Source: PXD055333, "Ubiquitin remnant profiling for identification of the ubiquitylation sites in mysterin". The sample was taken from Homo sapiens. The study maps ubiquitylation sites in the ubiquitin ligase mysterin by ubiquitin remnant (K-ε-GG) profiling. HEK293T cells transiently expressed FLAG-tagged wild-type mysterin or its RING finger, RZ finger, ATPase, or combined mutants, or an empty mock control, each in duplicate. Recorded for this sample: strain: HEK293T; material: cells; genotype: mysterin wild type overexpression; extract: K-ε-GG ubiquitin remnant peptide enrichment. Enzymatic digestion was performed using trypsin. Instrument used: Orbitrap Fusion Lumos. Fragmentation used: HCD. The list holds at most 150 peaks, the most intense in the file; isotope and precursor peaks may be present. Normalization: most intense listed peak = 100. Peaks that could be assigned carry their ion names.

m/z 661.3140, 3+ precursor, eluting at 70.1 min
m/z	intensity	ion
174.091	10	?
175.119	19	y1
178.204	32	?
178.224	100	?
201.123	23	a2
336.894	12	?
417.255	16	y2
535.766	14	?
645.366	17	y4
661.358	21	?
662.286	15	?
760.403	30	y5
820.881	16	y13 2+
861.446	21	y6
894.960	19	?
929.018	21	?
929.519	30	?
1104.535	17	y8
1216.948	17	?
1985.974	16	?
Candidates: {"IDINMSGFNETDDLK(gg)R": "90%"}
Modified residues: a diglycine remnant of ubiquitin on K15
Elemental formula: C82H132N24O31S
Error: -0.5 ppm
Explained intensity: 34%
Bond coverage: 7 of 15
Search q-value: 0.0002
Species: Homo sapiens
Observed mass: 1980.920 Da